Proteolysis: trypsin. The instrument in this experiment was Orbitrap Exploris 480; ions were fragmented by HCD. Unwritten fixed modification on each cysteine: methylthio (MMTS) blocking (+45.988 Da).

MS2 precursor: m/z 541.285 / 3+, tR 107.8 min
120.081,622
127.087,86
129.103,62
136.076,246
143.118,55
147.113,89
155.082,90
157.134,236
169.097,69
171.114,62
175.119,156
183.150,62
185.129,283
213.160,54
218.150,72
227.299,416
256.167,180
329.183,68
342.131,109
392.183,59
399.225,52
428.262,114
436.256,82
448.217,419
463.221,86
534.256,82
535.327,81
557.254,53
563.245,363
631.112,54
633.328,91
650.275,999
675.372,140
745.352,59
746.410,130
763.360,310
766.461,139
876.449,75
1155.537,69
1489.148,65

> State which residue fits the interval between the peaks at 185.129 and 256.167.
That is a gap of 71.038, so it matches alanine (A) (residue mass 71.037).

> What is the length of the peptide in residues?
15 residues.

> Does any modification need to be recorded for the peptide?
Yes, modified as follows: deamidation on N11.

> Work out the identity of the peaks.
- y1, 175.119
- y4, 448.217
- y5, 563.245
- y6, 650.275
- y7, 763.360
- y8, 876.449
- b2, 185.129
- b3, 256.167
- b7, 746.410
- y7-18, 745.352
- a2, 157.134
- int AV-28, 143.118
- int AV, 171.114
- int VI, 213.160
- int IDY, 392.183
- int AVID, 399.225
- immonium Y, 136.076

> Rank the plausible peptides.
ALAVIDYLISN[Deamidated]GSER, probability 99%

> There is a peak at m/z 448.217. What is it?
The ion y4 accounts for m/z 448.217: the last 4 residues (GSER), charge 1+.

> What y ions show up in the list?
y1, y4, y5, y6, y7 and y8.

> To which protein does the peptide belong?
Clathrin interactor EPSIN 1 (EPSIN1, Q8VY07), residues 85 to 99 (shared; other genes: 3).